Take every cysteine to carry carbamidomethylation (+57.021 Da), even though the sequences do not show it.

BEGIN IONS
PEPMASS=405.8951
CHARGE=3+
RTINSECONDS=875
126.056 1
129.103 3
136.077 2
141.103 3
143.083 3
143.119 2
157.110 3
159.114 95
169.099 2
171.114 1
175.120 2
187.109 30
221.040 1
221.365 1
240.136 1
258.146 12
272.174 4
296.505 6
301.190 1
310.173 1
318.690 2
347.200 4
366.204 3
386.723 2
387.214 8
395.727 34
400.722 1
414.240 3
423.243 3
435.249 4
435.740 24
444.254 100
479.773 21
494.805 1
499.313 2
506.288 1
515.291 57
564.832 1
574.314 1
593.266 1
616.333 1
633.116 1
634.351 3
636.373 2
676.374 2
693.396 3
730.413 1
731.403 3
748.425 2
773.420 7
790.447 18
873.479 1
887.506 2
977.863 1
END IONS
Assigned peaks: y1 +R 175.120, y2 +P 272.174, y4 +AR 499.313, y5 +H 636.373, y5²⁺ 318.690, y6 +G 693.396, y6²⁺ 347.200, y7 +P 790.447, y7²⁺ 395.727, y8 +P 887.506, y8²⁺ 444.254, y9²⁺ +A 479.773, y10²⁺ +A 515.291, y11²⁺ +V 564.832, b2 +SV 187.109, b3 +A 258.146, y1-H2O 157.110, y5-NH3²⁺ 310.173, y6-NH3 676.374, y7-NH3 773.420, y7-NH3²⁺ 387.214, y8-NH3²⁺ 435.740, b2-H2O 169.099, b3-H2O 240.136, a2 159.114, int AA 143.083, int VA-CO 143.119, int VA 171.114, int PPGHAR 616.333
Putative peptide: SVAAPPGHARPR (confident, 99%)
Monoisotopic mass: 1214.6632 Da
Mass error: +0.2 ppm
Cleavages seen: 10 of 11
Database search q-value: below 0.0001
Observed mass: 1214.663 Da

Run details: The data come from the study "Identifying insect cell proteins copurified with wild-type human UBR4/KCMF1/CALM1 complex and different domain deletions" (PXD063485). This sample is of Trichoplusia ni origin. Conditions of this sample: strain: High Five cells; material: purified recombinant human UBR4/KCMF1/CALM1 complex with copurified insect proteins; extract: HisTrap affinity and size-exclusion purification. The proteins underwent trypsin digestion. Data were collected with HCD fragmentation on Orbitrap Exploris 480.